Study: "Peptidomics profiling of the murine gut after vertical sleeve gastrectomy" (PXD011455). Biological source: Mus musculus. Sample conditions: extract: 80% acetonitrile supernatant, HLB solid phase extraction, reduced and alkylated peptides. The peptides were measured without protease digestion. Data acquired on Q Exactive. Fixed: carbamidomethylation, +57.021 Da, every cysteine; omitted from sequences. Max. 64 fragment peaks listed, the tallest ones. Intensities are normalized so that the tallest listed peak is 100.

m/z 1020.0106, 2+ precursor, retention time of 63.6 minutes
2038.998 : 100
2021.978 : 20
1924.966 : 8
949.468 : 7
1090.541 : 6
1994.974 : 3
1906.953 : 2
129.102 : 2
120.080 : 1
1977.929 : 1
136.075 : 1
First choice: TRVSNYIDWINSVMARN (confidence 0.60)
Precursor neutral mass: 2038.007 Da
Fragment assignments: 949.468 [b8], 1090.541 [y9], 1906.953 [b16], 136.075 [imm Y]